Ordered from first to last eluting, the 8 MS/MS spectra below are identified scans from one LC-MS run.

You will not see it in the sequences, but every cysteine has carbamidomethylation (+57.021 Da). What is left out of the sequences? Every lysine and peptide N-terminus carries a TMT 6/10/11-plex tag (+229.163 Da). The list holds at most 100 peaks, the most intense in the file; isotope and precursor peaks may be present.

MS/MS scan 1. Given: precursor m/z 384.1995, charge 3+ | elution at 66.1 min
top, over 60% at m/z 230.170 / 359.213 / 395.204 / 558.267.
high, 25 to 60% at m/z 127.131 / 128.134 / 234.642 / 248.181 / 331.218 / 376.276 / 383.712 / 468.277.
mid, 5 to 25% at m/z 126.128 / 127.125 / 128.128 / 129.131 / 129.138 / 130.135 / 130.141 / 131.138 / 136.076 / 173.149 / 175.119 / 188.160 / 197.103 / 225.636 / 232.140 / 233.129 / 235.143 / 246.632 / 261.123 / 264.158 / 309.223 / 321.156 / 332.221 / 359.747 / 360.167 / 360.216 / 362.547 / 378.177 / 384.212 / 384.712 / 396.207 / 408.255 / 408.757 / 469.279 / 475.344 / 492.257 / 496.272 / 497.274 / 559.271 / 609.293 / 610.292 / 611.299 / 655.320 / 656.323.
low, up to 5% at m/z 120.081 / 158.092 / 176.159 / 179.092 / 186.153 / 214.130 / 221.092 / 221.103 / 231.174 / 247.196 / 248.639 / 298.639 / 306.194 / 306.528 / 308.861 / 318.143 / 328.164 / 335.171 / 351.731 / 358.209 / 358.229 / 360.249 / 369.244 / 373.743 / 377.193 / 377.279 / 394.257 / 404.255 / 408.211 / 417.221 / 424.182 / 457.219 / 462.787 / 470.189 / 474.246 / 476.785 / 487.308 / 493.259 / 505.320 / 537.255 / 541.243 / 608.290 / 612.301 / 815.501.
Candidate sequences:
#1 EHPYGRY 0.95
Bond coverage: 4 of 6; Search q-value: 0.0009
Marked peaks: y3 +GRY = 395.204, y4 +Y = 558.267, y5 +P = 655.320, y5++ = 328.164, b1 +E = 359.213, b2 +H = 496.272, b2++ = 248.639, y2-NH3 = 321.156, y3-H2O = 377.193, y3-NH3 = 378.177, y4-NH3 = 541.243, a1 = 331.218, a2 = 468.277, internal GR = 214.130, internal YG = 221.092, internal PY-CO = 233.129, internal PY = 261.123, internal PYG = 318.143, internal PYGR = 474.246, immonium Y = 136.076, intact tag = 230.170, reporter = 126.128, reporter = 127.125, reporter = 127.131, reporter = 128.128, reporter = 128.134, reporter = 129.131, reporter = 129.138, reporter = 130.135, reporter = 130.141, reporter = 131.138, intact tag iso1 = 231.174, a1 iso1 = 332.221, b1 iso1 = 360.216, y3 iso1 = 396.207, a2 iso1 = 469.279, b2 iso1 = 497.274, y4 iso1 = 559.271, y5 iso1 = 656.323

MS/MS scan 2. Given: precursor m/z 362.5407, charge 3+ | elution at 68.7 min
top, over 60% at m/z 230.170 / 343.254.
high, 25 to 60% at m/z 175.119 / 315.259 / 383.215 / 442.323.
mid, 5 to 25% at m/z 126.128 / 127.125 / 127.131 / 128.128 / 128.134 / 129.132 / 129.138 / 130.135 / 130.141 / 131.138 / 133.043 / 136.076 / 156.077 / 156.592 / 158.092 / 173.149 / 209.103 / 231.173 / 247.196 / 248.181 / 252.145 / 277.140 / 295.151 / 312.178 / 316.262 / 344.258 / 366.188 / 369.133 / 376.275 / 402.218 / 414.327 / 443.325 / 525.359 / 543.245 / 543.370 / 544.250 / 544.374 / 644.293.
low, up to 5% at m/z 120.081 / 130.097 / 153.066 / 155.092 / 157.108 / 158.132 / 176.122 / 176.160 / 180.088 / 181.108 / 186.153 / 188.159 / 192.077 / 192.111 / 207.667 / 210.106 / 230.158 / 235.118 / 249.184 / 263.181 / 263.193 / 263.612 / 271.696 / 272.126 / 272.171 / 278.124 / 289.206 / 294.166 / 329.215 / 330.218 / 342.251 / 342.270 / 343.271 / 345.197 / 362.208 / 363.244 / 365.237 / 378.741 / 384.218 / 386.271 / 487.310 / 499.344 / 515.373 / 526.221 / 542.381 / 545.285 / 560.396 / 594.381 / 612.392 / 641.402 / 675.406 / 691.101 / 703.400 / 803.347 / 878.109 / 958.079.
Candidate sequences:
#1 IVTCAHR 0.99
Bond coverage: 6 of 6; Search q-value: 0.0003
Marked peaks: y1 +R = 175.119, y2 +H = 312.178, y2++ = 156.592, y3 +A = 383.215, y3++ = 192.111, y4 +C = 543.245, y4++ = 272.126, y5 +T = 644.293, b1 +I = 343.254, b2 +V = 442.323, b3 +T = 543.370, b4 +C = 703.400, y1-H2O = 157.108, y1-NH3 = 158.092, y2-H2O = 294.166, y2-NH3 = 295.151, y3-NH3 = 366.188, y4-NH3 = 526.221, y4-NH3++ = 263.612, b3-H2O = 525.359, a1 = 315.259, a2 = 414.327, a3 = 515.373, a4 = 675.406, internal AH-CO = 181.108, internal AH = 209.103, internal CAH = 369.133, immonium C(cam) = 133.043, intact tag = 230.170, reporter = 126.128, reporter = 127.125, reporter = 127.131, reporter = 128.128, reporter = 128.134, reporter = 129.132, reporter = 129.138, reporter = 130.135, reporter = 130.141, reporter = 131.138, y1 iso1 = 176.122, internal AH iso1 = 210.106, intact tag iso1 = 231.173, a1 iso1 = 316.262, b1 iso1 = 344.258, y3 iso1 = 384.218, b2 iso1 = 443.325, y4 iso1 = 544.250, b3 iso1 = 544.374

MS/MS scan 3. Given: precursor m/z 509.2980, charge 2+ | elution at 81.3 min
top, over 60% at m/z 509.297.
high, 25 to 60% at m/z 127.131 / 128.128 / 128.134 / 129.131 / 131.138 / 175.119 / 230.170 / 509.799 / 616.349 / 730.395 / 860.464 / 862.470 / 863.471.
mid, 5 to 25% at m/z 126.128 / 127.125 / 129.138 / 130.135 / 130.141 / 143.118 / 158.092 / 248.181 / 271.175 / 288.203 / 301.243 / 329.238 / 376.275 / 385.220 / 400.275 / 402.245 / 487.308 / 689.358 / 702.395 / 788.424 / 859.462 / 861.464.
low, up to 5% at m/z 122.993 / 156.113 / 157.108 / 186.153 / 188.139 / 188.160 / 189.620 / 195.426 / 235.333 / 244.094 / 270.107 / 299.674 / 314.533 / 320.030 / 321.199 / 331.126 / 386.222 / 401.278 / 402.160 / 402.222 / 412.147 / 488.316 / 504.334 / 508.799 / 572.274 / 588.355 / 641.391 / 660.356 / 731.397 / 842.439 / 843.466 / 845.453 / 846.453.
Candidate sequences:
#1 VASENLR 0.99
Bond coverage: 6 of 6; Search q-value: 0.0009
Marked peaks: y1 +R = 175.119, y2 +L = 288.203, y3 +N = 402.245, y6 +ASE = 689.358, b1 +V = 329.238, b2 +A = 400.275, b3 +S = 487.308, b4 +E = 616.349, b5 +N = 730.395, y1-H2O = 157.108, y1-NH3 = 158.092, y2-NH3 = 271.175, y3-NH3 = 385.220, a1 = 301.243, a4 = 588.355, a5 = 702.395, precursor++ = 509.297, internal EN = 244.094, internal SEN = 331.126, internal ASEN = 402.160, intact tag = 230.170, reporter = 126.128, reporter = 127.125, reporter = 127.131, reporter = 128.128, reporter = 128.134, reporter = 129.131, reporter = 129.138, reporter = 130.135, reporter = 130.141, reporter = 131.138, b2 iso1 = 401.278, b3 iso1 = 488.316, precursor++ iso1 = 509.799, b5 iso1 = 731.397

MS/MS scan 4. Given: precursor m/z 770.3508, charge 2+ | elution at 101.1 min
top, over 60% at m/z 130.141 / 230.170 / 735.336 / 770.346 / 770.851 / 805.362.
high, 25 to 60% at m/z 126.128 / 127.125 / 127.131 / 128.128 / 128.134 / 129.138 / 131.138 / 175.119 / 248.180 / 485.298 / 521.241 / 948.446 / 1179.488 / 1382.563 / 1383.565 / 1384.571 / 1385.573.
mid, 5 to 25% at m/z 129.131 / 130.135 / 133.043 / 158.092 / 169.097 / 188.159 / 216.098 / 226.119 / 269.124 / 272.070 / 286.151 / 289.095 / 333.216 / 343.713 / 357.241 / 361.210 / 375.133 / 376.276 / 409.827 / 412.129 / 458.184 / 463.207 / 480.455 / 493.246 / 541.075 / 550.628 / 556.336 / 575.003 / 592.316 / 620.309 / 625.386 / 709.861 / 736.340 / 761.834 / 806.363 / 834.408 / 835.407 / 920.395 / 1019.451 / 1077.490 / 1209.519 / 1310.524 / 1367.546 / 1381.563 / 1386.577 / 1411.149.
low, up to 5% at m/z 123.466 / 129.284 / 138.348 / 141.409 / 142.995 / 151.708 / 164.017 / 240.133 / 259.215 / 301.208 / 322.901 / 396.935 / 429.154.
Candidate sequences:
#1 MCVDVNECQR 0.99
Bond coverage: 8 of 9; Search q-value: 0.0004
Marked peaks: y1 +R = 175.119, y3 +CQ = 463.207, y6 +VNE = 805.362, y7 +D = 920.395, y8 +V = 1019.451, y9 +C = 1179.488, b1 +M = 361.210, b2 +C = 521.241, b3 +V = 620.309, b4 +D = 735.336, b5 +V = 834.408, b6 +N = 948.446, b7 +E = 1077.490, y1-NH3 = 158.092, y2-NH3 = 286.151, a1 = 333.216, a2 = 493.246, a3 = 592.316, precursor-NH3++ = 761.834, precursor++ = 770.346, internal CQ = 289.095, internal CVD = 375.133, internal DVNE = 458.184, immonium C(cam) = 133.043, intact tag = 230.170, reporter = 126.128, reporter = 127.125, reporter = 127.131, reporter = 128.128, reporter = 128.134, reporter = 129.131, reporter = 129.138, reporter = 130.135, reporter = 130.141, reporter = 131.138, b4 iso1 = 736.340, precursor++ iso1 = 770.851, y6 iso1 = 806.363, b5 iso1 = 835.407

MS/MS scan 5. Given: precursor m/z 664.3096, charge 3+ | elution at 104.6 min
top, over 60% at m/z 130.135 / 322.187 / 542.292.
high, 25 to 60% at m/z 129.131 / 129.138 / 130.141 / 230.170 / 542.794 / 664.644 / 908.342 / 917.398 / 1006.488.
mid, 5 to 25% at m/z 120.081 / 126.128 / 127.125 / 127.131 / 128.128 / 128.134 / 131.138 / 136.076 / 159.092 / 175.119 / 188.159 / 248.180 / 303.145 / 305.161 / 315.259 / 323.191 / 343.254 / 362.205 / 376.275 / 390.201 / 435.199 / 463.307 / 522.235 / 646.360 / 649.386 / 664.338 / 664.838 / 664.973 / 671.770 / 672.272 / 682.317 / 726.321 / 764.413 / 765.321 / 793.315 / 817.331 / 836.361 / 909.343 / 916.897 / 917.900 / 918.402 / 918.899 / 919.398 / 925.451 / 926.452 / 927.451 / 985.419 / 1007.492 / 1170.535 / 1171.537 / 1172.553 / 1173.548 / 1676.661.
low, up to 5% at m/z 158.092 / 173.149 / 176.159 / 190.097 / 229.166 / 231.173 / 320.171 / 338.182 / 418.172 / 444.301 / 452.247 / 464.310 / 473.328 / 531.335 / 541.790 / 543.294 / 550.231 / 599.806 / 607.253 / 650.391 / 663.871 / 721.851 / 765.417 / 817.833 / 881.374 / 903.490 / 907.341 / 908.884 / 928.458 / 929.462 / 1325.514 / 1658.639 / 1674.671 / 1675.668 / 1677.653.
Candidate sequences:
#1 CCGGEDYRDWSK 0.99
Bond coverage: 9 of 11; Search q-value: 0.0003
Marked peaks: y1 +K = 376.275, y2 +S = 463.307, y3 +W = 649.386, y4 +D = 764.413, y6++ +YR = 542.292, y7++ +D = 599.806, b1 +C = 390.201, b2 +C = 550.231, b3 +G = 607.253, b5 +GE = 793.315, b6 +D = 908.342, b9++ +YRD = 671.770, y5-NH3 = 903.490, y5-NH3++ = 452.247, b9-NH3 = 1325.514, a1 = 362.205, a2 = 522.235, a5 = 765.321, internal DYR = 435.199, immonium Y = 136.076, immonium W = 159.092, intact tag = 230.170, reporter = 126.128, reporter = 127.125, reporter = 127.131, reporter = 128.128, reporter = 128.134, reporter = 129.131, reporter = 129.138, reporter = 130.135, reporter = 130.141, reporter = 131.138, intact tag iso1 = 231.173, y2 iso1 = 464.310, y6++ iso1 = 542.794, y6++ iso2 = 543.294, y3 iso1 = 650.391, b9++ iso1 = 672.272, y4 iso1 = 765.417, b6 iso1 = 909.343

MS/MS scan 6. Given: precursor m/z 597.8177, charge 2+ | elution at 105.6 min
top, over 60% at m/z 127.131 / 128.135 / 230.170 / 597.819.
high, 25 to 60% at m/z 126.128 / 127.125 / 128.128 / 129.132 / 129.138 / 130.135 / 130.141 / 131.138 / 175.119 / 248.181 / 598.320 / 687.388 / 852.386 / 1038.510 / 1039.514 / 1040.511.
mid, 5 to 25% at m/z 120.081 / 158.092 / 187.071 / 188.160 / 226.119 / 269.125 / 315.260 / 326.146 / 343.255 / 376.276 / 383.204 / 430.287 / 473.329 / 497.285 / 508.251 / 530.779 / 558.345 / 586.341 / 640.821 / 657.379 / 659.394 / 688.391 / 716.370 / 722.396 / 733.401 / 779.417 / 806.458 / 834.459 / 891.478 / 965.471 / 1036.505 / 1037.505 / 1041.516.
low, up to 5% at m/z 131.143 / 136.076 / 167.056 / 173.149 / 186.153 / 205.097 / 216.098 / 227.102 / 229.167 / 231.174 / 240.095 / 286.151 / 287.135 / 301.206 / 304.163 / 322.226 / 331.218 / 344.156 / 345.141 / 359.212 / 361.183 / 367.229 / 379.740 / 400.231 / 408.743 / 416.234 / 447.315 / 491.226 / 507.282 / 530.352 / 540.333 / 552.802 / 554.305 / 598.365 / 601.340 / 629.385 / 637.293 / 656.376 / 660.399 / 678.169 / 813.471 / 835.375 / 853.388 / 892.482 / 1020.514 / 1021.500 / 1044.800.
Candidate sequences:
#1 ISQEFGER 0.99
Bond coverage: 7 of 7; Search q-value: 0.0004
Marked peaks: y1 +R = 175.119, y2 +E = 304.163, y3 +G = 361.183, y4 +F = 508.251, y5 +E = 637.293, y7 +SQ = 852.386, b1 +I = 343.255, b2 +S = 430.287, b3 +Q = 558.345, b4 +E = 687.388, b5 +F = 834.459, b6 +G = 891.478, b7 +E = 1020.514, y1-NH3 = 158.092, y2-H2O = 286.151, y2-NH3 = 287.135, y3-NH3 = 344.156, y4-NH3 = 491.226, b3-H2O = 540.333, a1 = 315.260, a3 = 530.352, a4 = 659.394, a5 = 806.458, precursor++ = 597.819, internal SQE = 345.141, immonium F = 120.081, intact tag = 230.170, reporter = 126.128, reporter = 127.125, reporter = 127.131, reporter = 128.128, reporter = 128.135, reporter = 129.132, reporter = 129.138, reporter = 130.135, reporter = 130.141, reporter = 131.138, reporter = 131.143, intact tag iso1 = 231.174, precursor++ iso1 = 598.320, a4 iso1 = 660.399, b4 iso1 = 688.391, y7 iso1 = 853.388, b6 iso1 = 892.482

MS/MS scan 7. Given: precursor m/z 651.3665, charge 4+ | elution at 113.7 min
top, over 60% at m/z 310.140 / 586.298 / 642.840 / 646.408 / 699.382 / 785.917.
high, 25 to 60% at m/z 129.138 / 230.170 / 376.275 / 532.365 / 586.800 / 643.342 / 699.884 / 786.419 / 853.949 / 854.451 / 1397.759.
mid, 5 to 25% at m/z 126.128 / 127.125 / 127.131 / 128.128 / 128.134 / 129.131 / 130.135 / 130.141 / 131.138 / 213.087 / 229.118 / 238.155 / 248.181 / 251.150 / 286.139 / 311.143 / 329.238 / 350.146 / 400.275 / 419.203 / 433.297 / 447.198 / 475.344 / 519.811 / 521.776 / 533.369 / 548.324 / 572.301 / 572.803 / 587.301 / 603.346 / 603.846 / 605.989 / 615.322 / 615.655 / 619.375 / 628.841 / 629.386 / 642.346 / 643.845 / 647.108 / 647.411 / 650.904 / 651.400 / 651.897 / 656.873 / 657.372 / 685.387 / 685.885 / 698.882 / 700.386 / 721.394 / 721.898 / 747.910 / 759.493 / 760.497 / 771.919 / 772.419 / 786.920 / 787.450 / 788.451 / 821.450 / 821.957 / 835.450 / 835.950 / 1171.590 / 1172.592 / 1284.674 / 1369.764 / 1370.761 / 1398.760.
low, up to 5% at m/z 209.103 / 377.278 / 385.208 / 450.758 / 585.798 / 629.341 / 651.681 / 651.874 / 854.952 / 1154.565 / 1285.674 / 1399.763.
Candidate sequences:
#1 VANREENEILPPDHLNGVK 0.99
Bond coverage: 13 of 18; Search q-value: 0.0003
Marked peaks: y1 +K = 376.275, y2 +V = 475.344, y3 +G = 532.365, y4 +N = 646.408, y5 +L = 759.493, y9++ = 603.346, b1 +V = 329.238, b2 +A = 400.275, b7++ = 521.776, b8 +E = 1171.590, b8++ = 586.298, b9 +I = 1284.674, b9++ = 642.840, b10 +L = 1397.759, b10++ = 699.382, b11++ +P = 747.910, b13++ +PD = 853.949, b14+++ +H = 615.322, y4-NH3 = 629.386, b8-NH3 = 1154.565, a10 = 1369.764, precursor-NH3++++ = 647.108, internal PD = 213.087, internal HL = 251.150, internal PPD = 310.140, internal PDH = 350.146, internal PPDH = 447.198, intact tag = 230.170, reporter = 126.128, reporter = 127.125, reporter = 127.131, reporter = 128.128, reporter = 128.134, reporter = 129.131, reporter = 129.138, reporter = 130.135, reporter = 130.141, reporter = 131.138, internal PPD iso1 = 311.143, y1 iso1 = 377.278, y3 iso1 = 533.369, b8++ iso1 = 586.800, b8++ iso2 = 587.301, y9++ iso1 = 603.846, b14+++ iso1 = 615.655, b9++ iso1 = 643.342, b9++ iso2 = 643.845, y4 iso1 = 647.411, b10++ iso1 = 699.884, b10++ iso2 = 700.386, y5 iso1 = 760.497, b13++ iso1 = 854.451, b13++ iso2 = 854.952, b8 iso1 = 1172.592, b9 iso1 = 1285.674, a10 iso1 = 1370.761, b10 iso1 = 1398.760, b10 iso2 = 1399.763

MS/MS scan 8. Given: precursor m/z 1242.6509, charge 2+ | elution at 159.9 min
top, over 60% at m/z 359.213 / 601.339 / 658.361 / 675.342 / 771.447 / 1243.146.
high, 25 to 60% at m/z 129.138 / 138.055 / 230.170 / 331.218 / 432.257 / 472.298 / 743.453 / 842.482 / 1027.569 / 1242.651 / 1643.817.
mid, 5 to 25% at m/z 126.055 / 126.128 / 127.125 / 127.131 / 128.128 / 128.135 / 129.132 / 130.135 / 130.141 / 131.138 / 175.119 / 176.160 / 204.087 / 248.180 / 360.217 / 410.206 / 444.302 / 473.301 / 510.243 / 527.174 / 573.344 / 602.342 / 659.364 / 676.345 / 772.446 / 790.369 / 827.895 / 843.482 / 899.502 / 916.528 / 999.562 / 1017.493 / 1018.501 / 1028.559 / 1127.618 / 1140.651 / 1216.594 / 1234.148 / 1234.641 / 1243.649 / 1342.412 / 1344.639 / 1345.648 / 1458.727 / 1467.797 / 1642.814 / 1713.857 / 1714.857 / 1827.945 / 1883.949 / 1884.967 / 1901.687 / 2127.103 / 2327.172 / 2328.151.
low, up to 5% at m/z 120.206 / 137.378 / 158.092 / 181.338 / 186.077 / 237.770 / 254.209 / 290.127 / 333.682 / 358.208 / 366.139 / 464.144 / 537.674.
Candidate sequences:
#1 ELEGLAGQLQAQVQDNEGLSR 0.99
Bond coverage: 15 of 20; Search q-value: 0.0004
Marked peaks: y1 +R = 175.119, y4 +GLS = 432.257, y6 +NE = 675.342, y7 +D = 790.369, y9 +VQ = 1017.493, y11 +AQ = 1216.594, y12 +Q = 1344.639, y15 +GQL = 1642.814, y16 +A = 1713.857, y18 +GL = 1883.949, b1 +E = 359.213, b2 +L = 472.298, b3 +E = 601.339, b4 +G = 658.361, b5 +L = 771.447, b6 +A = 842.482, b7 +G = 899.502, b8 +Q = 1027.569, b9 +L = 1140.651, b12 +QAQ = 1467.797, y1-NH3 = 158.092, y3-NH3 = 358.208, a1 = 331.218, a2 = 444.302, a3 = 573.344, a5 = 743.453, a8 = 999.562, precursor-NH3++ = 1234.148, precursor++ = 1242.651, intact tag = 230.170, reporter = 126.128, reporter = 127.125, reporter = 127.131, reporter = 128.128, reporter = 128.135, reporter = 129.132, reporter = 129.138, reporter = 130.135, reporter = 130.141, reporter = 131.138, b1 iso1 = 360.217, b2 iso1 = 473.301, b3 iso1 = 602.342, b4 iso1 = 659.364, y6 iso1 = 676.345, b5 iso1 = 772.446, b6 iso1 = 843.482, y9 iso1 = 1018.501, precursor-NH3++ iso1 = 1234.641, precursor++ iso1 = 1243.146, precursor++ iso2 = 1243.649, y12 iso1 = 1345.648, y15 iso1 = 1643.817, y16 iso1 = 1714.857, y18 iso1 = 1884.967

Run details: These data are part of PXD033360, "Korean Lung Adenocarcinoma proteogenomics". The sample was prepared from Homo sapiens. Sample details: material: lung tissue; clinical group: never-smoker lung adenocarcinoma without EGFR or ALK alteration; extract: tryptic peptides, high-pH reversed-phase fraction, global proteome; fraction: 5. Digestion was done with trypsin. For these measurements the instrument was Q Exactive and fragmentation was done by HCD.